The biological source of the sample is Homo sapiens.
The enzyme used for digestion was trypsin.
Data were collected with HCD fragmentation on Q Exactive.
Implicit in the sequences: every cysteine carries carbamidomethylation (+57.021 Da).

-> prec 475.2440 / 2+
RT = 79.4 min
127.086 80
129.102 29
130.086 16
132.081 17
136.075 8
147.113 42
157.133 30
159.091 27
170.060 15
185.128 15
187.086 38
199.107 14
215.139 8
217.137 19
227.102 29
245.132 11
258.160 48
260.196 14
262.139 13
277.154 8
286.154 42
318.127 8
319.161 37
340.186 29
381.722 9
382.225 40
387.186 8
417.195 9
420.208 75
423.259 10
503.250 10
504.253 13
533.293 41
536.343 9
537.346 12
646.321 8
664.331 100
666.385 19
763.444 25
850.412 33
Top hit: VWMLTGDK
Reliability: 99%
Could also be: none
Modifications: none | Calculated mass: 948.4739 Da | Error: -0.5 ppm | Explained intensity: 56% | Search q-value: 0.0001 | Protein: Probable phospholipid-transporting ATPase IIA (ATP9A, O75110) | Organism: Homo sapiens | Neutral mass: 948.473 Da | Order not fixed by the main ion series: none
What each peak is: y1 (147.113), y2 (262.139), y3 (319.161), y4 (420.208), y5 (533.293), y6 (664.331), y7 (850.412), b2 (286.154), b3 (417.195), y1-H2O (129.102), y1-NH3 (130.086), y6-H2O (646.321), a2 (258.160), internal LT (215.139), internal ML-CO (217.137), internal ML (245.132), internal WM (318.127), internal LTGD (387.186), immonium W (159.091)